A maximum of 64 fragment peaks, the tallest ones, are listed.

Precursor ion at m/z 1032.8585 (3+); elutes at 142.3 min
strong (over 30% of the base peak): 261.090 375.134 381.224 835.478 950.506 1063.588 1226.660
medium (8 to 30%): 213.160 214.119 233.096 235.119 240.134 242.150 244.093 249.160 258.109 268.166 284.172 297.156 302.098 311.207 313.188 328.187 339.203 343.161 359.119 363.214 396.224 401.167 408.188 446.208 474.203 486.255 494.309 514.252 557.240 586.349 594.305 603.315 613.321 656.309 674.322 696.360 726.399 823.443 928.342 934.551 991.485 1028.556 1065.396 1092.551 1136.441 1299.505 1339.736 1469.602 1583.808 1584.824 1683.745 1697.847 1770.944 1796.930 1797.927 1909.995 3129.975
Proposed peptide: MENVTVLGEDVIVNDELYLN[Deamidated]GANVLPHK
P(correct): 99%
Mods: deamidation on N20
Formula: C136H218N34O46S
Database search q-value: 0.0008
Source protein: mannose-1-phosphate guanylyltransferase (gmppb, A0A8C4GGE3)
Organism: Dicentrarchus labrax
Ions assigned: 213.160 = int. VL; 214.119 = int. NV; 233.096 = a2; 235.119 = int. PH; 244.093 = int. EN; 261.090 = b2; 284.172 = y2; 302.098 = int. GED; 328.187 = int. DVI; 343.161 = int. ENV; 359.119 = int. NDE; 363.214 = y3-H2O; 375.134 = b3; 381.224 = y3; 401.167 = int. GEDV; 446.208 = a4; 474.203 = b4; 494.309 = y4; 557.240 = b5-H2O; 656.309 = b6-H2O; 674.322 = b6; 835.478 = y8; 950.506 = y9; 1063.588 = y10; 1226.660 = y11; 1339.736 = y12; 1583.808 = y14; 1584.824 = y14 isotope; 1697.847 = y15; 1796.930 = y16; 1797.927 = y16 isotope; 1909.995 = y17

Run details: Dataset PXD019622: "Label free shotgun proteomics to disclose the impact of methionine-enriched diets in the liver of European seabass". Species sampled: Dicentrarchus labrax. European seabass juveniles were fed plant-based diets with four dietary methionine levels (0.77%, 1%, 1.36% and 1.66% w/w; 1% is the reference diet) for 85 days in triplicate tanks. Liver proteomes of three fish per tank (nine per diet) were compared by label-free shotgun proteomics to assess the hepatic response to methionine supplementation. Sample conditions: material: liver; time: 85 days of feeding. Cleaved with trypsin. The data come from Q Exactive.